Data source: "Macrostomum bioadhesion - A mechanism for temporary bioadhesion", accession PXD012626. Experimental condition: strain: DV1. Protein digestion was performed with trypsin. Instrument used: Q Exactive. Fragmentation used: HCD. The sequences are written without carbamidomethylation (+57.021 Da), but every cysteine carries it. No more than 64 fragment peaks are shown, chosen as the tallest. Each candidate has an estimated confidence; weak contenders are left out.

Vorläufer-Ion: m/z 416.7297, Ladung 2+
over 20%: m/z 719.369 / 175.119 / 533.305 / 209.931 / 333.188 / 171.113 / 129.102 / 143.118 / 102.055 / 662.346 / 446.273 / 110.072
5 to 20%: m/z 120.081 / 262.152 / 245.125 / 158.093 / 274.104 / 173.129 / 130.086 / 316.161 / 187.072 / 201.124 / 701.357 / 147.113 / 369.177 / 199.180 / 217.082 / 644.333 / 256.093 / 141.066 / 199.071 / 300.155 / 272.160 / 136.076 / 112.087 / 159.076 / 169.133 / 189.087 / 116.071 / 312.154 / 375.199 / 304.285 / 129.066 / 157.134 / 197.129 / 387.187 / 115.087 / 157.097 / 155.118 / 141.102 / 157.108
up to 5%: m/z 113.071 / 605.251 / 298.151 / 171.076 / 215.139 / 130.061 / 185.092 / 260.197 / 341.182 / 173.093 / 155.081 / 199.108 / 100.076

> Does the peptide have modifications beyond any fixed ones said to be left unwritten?
No modification to report.

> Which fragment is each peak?
m/z 175.119: y1
m/z 262.152: y2
m/z 333.188: y3
m/z 446.273: y4
m/z 533.305: y5
m/z 662.346: y6
m/z 719.369: y7
m/z 171.113: b2
m/z 300.155: b3
m/z 387.187: b4
m/z 157.108: y1-H2O
m/z 158.093: y1-NH3
m/z 245.125: y2-NH3
m/z 316.161: y3-NH3
m/z 644.333: y6-H2O
m/z 701.357: y7-H2O
m/z 369.177: b4-H2O
m/z 143.118: a2
m/z 272.160: a3
m/z 141.066: internal-AS-H2O
m/z 159.076: internal-AS
m/z 173.129: internal-SI-CO
m/z 187.072: internal-GE
m/z 189.087: internal-ES-CO
m/z 199.071: internal-ES-H2O
m/z 201.124: internal-SI
m/z 217.082: internal-ES
m/z 256.093: internal-GES-H2O
m/z 274.104: internal-GES
m/z 102.055: imm E
m/z 112.087: imm R-NH3

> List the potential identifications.
LGESIASR [99%]

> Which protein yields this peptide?
Golgi-associated plant pathogenesis-related protein 1 (BOX15_Mlig033836g1, A0A267EIY9), residues 322 to 329; it is shared, with other genes numbering 3.

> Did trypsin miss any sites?
Missed cleavages: none.

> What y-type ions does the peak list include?
y1, y2, y3, y4, y5, y6 and y7.

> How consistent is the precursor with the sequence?
Since the calculated m/z is 416.7298, the error works out to -0.2 ppm.